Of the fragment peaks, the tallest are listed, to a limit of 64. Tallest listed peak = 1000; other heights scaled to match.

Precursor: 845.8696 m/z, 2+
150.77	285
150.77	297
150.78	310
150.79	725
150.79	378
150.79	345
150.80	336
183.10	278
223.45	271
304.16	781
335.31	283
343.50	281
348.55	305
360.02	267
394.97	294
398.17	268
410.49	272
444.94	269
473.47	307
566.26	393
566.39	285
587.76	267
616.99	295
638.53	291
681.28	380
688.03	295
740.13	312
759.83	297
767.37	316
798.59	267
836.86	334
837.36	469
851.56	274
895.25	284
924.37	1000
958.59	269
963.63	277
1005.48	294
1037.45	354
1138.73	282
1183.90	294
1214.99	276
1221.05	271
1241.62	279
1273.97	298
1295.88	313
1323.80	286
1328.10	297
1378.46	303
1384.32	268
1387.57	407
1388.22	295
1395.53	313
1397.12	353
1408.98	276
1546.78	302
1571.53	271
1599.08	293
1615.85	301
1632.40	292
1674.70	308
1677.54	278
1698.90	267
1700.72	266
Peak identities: 304.16 [y2], 398.17 [b5-H2O], 566.26 [y4], 587.76 [y10++], 681.28 [y5], 759.83 [y14++], 767.37 [b8], 836.86 [p-H2O++], 837.36 [p-H2O++ 13C], 924.37 [y8], 1037.45 [y9], 1387.57 [b14]
Likeliest peptide: ATAGDTHLGGEDFDER
Conf.: 0.90
Other candidates: none in contention
Mods: none | Chemical formula: C69H103N21O29 | Precursor error: +0.9 ppm | Explained intensity: 25% | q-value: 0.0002 | Order not shown by the fragments: A1-T2, A3-T6, G9-E11, F13-D14, E15-R16

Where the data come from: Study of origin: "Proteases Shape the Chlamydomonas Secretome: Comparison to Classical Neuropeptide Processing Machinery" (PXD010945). Sample source (organism): Chlamydomonas reinhardtii. The sample: material: soluble secretome of mating gametes; extract: SDS-PAGE gel slice, tryptic digest. Enzyme: trypsin. The experiment used Orbitrap Fusion as its mass spectrometer.